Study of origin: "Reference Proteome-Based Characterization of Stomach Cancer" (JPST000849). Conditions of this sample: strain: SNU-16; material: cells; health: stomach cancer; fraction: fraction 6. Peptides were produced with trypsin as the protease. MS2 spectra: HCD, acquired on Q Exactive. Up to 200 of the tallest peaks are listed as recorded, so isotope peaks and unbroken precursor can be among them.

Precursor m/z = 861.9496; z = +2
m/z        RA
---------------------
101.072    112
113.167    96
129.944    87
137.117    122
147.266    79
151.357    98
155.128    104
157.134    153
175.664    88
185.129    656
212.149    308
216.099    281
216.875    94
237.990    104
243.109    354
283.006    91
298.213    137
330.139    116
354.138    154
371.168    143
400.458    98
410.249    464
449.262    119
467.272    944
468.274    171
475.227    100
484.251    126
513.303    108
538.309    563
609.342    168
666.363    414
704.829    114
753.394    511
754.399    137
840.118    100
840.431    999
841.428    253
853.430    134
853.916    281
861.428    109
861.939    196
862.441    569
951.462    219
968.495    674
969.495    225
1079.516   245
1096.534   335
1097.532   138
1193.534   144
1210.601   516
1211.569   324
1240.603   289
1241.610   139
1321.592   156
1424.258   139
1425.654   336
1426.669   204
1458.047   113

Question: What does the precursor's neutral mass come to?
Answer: The value is 1721.885 Da, the product of (m/z − 1.00728) and 2.

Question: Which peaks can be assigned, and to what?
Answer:
155.128,y1
212.149,y2
410.249,y4
467.272,y5
538.309,y6
609.342,y7
666.363,y8
753.394,y9
840.431,y10
968.495,y11
1096.534,y12
1210.601,y13
1425.654,y15
185.129,b2
298.213,b3
513.303,b5
137.117,y1-H2O
449.262,y5-H2O
951.462,y11-NH3
1079.516,y12-NH3
704.829,y15-NH3^2
157.134,a2
853.430,parent-NH3^2
216.099,int(SQ)
243.109,int(QN)
330.139,int(SQN)
371.168,int(QNQ)
101.072,imm(Q)
468.274,y5 13C
754.399,y9 13C
841.428,y10 13C
969.495,y11 13C
1097.532,y12 13C
1426.669,y15 13C

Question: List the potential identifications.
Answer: LALSQNQQSSGAAGPTGK(+8.01)
Conf.: 0.99
Competing matches: n/a

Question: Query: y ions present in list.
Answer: y1, y2, y4, y5, y6, y7, y8, y9, y10, y11, y12, y13 and y15.

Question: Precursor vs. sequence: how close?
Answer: The mass error is +3.4 ppm, as the calculated m/z is 861.9467.

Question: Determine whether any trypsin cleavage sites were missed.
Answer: There are none.